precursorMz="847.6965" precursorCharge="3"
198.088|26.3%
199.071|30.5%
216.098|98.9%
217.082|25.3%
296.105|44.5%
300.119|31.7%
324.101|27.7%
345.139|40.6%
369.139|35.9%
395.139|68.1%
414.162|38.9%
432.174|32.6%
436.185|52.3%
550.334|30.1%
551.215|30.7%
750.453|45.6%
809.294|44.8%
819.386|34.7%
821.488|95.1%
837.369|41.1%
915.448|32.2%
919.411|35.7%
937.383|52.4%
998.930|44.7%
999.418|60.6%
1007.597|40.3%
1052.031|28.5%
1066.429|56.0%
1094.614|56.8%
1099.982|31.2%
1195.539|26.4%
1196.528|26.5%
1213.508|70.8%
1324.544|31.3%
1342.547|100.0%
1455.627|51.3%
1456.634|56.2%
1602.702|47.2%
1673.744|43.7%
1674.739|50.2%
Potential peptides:
1) (+57.02)-TGESLC(+57.02)YAFIEFEKEEDC(+57.02)EK (0.70)
Explained peaks:
198.088 b2-H2O
199.071 int ES-H2O
216.098 b2
217.082 int ES
296.105 int C(+57.02)Y-CO
324.101 int C(+57.02)Y
345.139 b3
395.139 int C(+57.02)YA
414.162 b4-H2O
432.174 b4
436.185 y3
551.215 y4
809.294 y6
837.369 y13(2+)
937.383 y7
998.930 y15(2+)
1066.429 y8
1213.508 y9
1324.544 y10-H2O
1342.547 y10
1455.627 y11
1456.634 y11 M+1
1602.702 y12
1673.744 y13
1674.739 y13 M+1

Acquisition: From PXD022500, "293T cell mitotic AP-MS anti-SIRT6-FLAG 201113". Sample origin: Homo sapiens. Experimental condition: strain: HEK293T; material: cells; treatment: paclitaxel (mitotic arrest); time: mitosis; medium: DMEM with 10% fetal bovine serum; extract: anti-FLAG immunoprecipitation, in-gel digest. Proteins were proteolysed with trypsin. MS/MS on Q Exactive HF, fragmentation by HCD.